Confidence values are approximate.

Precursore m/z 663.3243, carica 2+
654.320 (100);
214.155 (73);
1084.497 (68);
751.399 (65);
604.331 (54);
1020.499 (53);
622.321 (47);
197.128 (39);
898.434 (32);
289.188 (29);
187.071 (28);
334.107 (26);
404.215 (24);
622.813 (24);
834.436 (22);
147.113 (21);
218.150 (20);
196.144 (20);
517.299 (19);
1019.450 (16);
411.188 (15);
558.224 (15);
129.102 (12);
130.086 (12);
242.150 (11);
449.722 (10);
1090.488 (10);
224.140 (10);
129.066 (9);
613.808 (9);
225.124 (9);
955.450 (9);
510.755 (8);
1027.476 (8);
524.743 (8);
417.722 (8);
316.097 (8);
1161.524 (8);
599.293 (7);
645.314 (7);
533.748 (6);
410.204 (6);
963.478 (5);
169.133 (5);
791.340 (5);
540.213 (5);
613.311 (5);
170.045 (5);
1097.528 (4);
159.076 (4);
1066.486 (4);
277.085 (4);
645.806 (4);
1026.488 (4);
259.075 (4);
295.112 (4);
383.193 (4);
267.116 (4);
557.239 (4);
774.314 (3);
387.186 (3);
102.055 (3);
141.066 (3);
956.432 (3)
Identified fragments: parent-H2O++ at 654.320, a2+ at 214.155, y10+ at 1084.497, y7+ at 751.399, y6+ at 604.331, y10-CH4SO+ at 1020.499, y8+ at 898.434, y3+ at 289.188, internal GE at 187.071, internal GEM(ox) at 334.107, y4+ at 404.215, y8-CH4SO+ at 834.436, y1+ at 147.113, y2+ at 218.150, y5+ at 517.299, b9-H2O+ at 1019.450, b4-NH3+ at 411.188, b5-NH3+ at 558.224, y1-H2O+ at 129.102, y1-NH3+ at 130.086, b2+ at 242.150, y8++ at 449.722, b10-H2O+ at 1090.488, b2-H2O+ at 224.140, b2-NH3+ at 225.124, y9+ at 1027.476, y8-CH4SO++ at 417.722, internal GEM(ox)-H2O at 316.097, b11-H2O+ at 1161.524, y11++ at 599.293, y10-H2O++ at 533.748, b4-H2O+ at 410.204, y9-CH4SO+ at 963.478, b7-H2O+ at 791.340, internal GE-CO at 159.076, y10-H2O+ at 1066.486, internal EM(ox) at 277.085, internal EM(ox)-H2O at 259.075, internal M(ox)F at 295.112, internal M(ox)F-CO at 267.116, b5-H2O+ at 557.239, y4-NH3+ at 387.186, E immonium at 102.055
First choice: QIGEM(ox)FSLDAAK - very high
PTMs: oxidation on M5
Precursor mass error: +0.6 ppm
Measured neutral mass: 1324.634 Da

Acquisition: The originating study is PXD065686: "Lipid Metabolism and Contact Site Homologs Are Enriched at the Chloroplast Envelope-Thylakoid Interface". The sample derives from Lathyrus oleraceus. The sample: material: chloroplast membrane fraction; extract: sucrose gradient membrane fraction, in-gel tryptic digest. For digestion, trypsin was used. Data were collected on Orbitrap Eclipse.